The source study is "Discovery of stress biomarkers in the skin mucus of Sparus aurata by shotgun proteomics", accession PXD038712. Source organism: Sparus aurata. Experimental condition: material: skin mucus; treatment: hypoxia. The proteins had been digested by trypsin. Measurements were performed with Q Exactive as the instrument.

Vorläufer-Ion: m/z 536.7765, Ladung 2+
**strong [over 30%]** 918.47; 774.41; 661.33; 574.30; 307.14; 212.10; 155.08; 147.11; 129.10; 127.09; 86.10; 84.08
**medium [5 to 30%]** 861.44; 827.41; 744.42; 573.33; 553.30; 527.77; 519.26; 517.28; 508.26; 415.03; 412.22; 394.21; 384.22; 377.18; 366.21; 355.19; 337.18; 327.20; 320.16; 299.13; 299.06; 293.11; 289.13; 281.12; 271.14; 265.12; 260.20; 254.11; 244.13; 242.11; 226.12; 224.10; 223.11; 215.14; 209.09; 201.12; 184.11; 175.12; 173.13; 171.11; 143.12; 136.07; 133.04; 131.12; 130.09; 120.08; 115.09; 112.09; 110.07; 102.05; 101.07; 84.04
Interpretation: GPGSISGPLC(cam)K [high, 99%]
PTMs: carbamidomethylation on C10
Error: +0.2 ppm
Share of listed intensity explained: 76%
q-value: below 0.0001
Protein's organism: Sparus aurata
Interpreted peaks: 147.11 is y1, 307.14 is y2, 517.28 is y4, 574.30 is y5, 661.33 is y6, 774.41 is y7, 861.44 is y8, 918.47 is y9, 508.26 is y10^2, 155.08 is b2, 212.10 is b3, 299.13 is b4, 412.22 is b5, 129.10 is y1-H2O, 130.09 is y1-NH3, 289.13 is y2-H2O, 281.12 is b4-H2O, 394.21 is b5-H2O, 127.09 is a2, 184.11 is a3, 271.14 is a4, 384.22 is a5, 527.77 is p-H2O^2, 173.13 is internal-SI-CO, 201.12 is internal-SI, 224.10 is internal-PGS-H2O, 242.11 is internal-PGS, 355.19 is internal-PGSI, 84.08 is K-NH3 immonium, 86.10 is L/I immonium, 133.04 is C(cam) immonium